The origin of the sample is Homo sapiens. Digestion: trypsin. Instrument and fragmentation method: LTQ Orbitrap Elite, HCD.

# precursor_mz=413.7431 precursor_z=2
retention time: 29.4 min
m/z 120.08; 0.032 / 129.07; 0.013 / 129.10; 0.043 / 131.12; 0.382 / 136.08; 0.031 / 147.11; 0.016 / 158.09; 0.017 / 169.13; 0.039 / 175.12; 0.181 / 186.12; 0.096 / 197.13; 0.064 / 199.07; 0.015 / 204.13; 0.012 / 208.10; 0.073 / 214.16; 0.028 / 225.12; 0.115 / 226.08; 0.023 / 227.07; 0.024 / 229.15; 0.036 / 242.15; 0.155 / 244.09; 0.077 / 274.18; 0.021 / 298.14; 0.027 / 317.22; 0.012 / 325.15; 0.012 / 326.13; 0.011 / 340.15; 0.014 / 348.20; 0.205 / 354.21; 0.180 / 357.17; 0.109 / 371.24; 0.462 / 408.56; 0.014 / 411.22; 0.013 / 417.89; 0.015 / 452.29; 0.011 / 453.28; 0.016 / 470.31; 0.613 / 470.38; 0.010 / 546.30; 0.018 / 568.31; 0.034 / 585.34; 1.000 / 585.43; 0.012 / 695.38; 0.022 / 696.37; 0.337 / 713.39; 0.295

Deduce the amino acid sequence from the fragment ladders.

Precursor record: m/z 413.7431 | charge 2+ | neutral mass 825.472 Da.

y series, read from the C-terminus, starting from water plus a proton (19.018):
y1 175.12: +156.10 = R
y2 274.18: +99.06 = V
y3 371.24: +97.06 = P
y4 470.31: +99.07 = V
y5 585.34: +115.03 = D
y6 713.39: +128.05 = Q
Delta (MH+ - last y): 113.09 = L/I

From the N-terminus, the b series, with one proton (1.007) as its origin:
b2 242.15: +241.14 = a gap that may be L/I + Q (this step gives no order)
b3 357.17: +115.02 = D

The matched sequence, LQDVPVR, has a theoretical mass of 825.471 Da. Caveat: nothing in these steps tells L from I.

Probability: 99%
Fragment assignments: 158.09 y1-NH3; 169.13 internal-VP-CO; 175.12 y1; 197.13 internal-VP; 214.16 a2; 225.12 b2-NH3; 242.15 b2; 244.09 internal-QD; 274.18 y2; 340.15 b3-NH3; 348.20 y6-H2O++; 354.21 y3-NH3; 357.17 b3; 371.24 y3; 411.22 internal-DVPV; 453.28 y4-NH3; 470.31 y4; 568.31 y5-NH3; 585.34 y5; 695.38 y6-H2O; 696.37 y6-NH3; 713.39 y6